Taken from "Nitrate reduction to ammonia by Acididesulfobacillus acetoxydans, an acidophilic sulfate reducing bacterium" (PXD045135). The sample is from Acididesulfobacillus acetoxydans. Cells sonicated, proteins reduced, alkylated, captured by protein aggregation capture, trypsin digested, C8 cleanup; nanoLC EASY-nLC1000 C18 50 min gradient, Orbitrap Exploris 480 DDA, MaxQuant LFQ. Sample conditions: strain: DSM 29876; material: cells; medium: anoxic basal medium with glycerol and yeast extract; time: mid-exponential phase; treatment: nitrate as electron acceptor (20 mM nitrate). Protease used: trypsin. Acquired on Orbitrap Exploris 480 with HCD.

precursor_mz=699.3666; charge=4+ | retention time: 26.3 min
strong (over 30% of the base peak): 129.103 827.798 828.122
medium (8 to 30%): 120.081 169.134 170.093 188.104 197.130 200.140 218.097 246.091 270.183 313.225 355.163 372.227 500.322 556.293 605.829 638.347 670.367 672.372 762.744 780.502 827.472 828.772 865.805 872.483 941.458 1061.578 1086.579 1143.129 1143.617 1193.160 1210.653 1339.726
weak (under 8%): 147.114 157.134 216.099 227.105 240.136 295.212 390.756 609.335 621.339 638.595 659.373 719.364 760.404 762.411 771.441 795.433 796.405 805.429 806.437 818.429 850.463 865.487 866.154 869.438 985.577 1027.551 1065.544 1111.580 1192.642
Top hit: NMPAAEKPFLEQVPEQITVGDPQKK (90%)
Modified residues: none
Calculated mass: 2793.4371 Da
Mass error: +0.1 ppm
Explained intensity: 28%
Backbone bonds with an ion: 8 of 24
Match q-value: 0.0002
Taxon: Acididesulfobacillus acetoxydans
Explained peaks: 120.081 = imm F, 129.103 = y1-H2O, 147.114 = y1, 218.097 = a2, 240.136 = internal-PAA, 246.091 = b2, 355.163 = internal-PEQ, 500.322 = y4, 670.367 = y12^2, 672.372 = y6, 719.364 = b13-H2O^2, 771.441 = y7, 850.463 = y23^3, 872.483 = y8, 985.577 = y9, 1339.726 = y12